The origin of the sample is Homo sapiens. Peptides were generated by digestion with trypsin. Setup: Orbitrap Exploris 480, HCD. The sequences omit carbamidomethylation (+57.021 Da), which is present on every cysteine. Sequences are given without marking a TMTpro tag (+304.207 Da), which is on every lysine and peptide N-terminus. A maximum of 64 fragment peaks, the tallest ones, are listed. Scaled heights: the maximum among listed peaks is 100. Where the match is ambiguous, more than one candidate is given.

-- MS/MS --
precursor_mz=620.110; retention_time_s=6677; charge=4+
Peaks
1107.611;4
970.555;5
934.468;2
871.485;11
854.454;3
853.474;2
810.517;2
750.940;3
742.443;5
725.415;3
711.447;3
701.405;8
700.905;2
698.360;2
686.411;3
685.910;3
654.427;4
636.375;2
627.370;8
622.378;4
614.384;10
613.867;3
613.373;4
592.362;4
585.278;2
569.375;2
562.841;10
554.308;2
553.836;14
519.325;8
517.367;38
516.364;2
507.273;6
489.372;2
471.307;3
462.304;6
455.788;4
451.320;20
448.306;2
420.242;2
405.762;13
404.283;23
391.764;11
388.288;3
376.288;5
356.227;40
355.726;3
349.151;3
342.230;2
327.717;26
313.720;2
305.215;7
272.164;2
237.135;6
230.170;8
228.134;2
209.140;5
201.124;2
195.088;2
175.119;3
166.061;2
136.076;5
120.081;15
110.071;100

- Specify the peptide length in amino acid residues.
  It has 16 residues.

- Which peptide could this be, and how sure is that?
  1. VIHGVINSFVHVEQYK [99%]

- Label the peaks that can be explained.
  immonium H: 110.071
immonium F: 120.081
immonium Y: 136.076
int(HG): 195.088
int(VH-CO): 209.140
int(IN): 228.134
int(VH): 237.135
tag ion: 305.215
b_3^2+: 327.717
int(NSF): 349.151
b_4^2+: 356.227
a_1: 376.288
b_1: 404.283
b_5^2+: 405.762
y_1: 451.320
b_6^2+: 462.304
a_2: 489.372
b_2: 517.367
b_7^2+: 519.325
b_8-H2O^2+: 553.836
y_6^2+: 554.308
b_8^2+: 562.841
y_2: 614.384
b_9-H2O^2+: 627.370
b_9^2+: 636.375
b_3: 654.427
b_10^2+: 685.910
b_10^2+ 13C: 686.411
b_4: 711.447
y_3-NH3: 725.415
y_3: 742.443
b_5: 810.517
y_4-H2O: 853.474
y_4-NH3: 854.454
y_4: 871.485
y_5: 970.555
y_6: 1107.611

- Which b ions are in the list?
  b1, b2, b3, b4, b5, b6, b7, b8, b9 and b10.

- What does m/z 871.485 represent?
  m/z 871.485 represents y_4, namely the last 4 residues (EQYK), charge 1+.

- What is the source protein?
  Cullin-2 (CUL2, Q13617), residues 180 to 195.

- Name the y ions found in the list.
  y1, y2, y3, y4, y5 and y6.